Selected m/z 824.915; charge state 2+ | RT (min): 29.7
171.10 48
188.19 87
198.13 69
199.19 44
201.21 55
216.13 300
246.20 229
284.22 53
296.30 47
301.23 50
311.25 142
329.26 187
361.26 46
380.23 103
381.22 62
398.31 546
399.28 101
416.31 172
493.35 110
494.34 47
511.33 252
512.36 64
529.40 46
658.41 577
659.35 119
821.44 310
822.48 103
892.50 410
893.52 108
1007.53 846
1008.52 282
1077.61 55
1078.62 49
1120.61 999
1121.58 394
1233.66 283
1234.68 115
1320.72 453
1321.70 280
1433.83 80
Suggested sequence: NTLSIIDAYPAEDAR
Confidence: confident, 99%
Competing matches: nothing close
Mods: none
Formula: C71H113N19O26
Matched intensity: 90%
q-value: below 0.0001
Protein: Copper amine oxidase-like protein (Nmar_0471, A9A181)
Taxon: Nitrosopumilus maritimus
Neutral mass: 1647.815 Da
Labelled peaks:
171.10 48 ?
188.19 87 a2
198.13 69 b2-H2O
199.19 44 ?
201.21 55 ?
216.13 300 b2
246.20 229 y2
284.22 53 ?
296.30 47 ?
301.23 50 a3
311.25 142 b3-H2O
329.26 187 b3
361.26 46 y3
380.23 103 ?
381.22 62 ?
398.31 546 b4-H2O
399.28 101 ?
416.31 172 b4
493.35 110 ?
494.34 47 ?
511.33 252 b5-H2O
512.36 64 ?
529.40 46 b5
658.41 577 y6
659.35 119 y6 iso1
821.44 310 y7
822.48 103 y7 iso1
892.50 410 y8
893.52 108 y8 iso1
1007.53 846 y9
1008.52 282 y9 iso1
1077.61 55 ?
1078.62 49 ?
1120.61 999 y10
1121.58 394 y10 iso1
1233.66 283 y11
1234.68 115 y11 iso1
1320.72 453 y12
1321.70 280 y12 iso1
1433.83 80 y13

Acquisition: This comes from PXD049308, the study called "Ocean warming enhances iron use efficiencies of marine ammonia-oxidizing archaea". In terms of species, the sample is from Nitrosopumilus maritimus SCM1. Sample details: strain: SCM1; material: whole cells; medium: trace metal clean medium with 1 mM ammonia. Protease used: trypsin. The experiment used Orbitrap Fusion as its mass spectrometer. Fragment masses are of low resolution, good to about 0.5 m/z.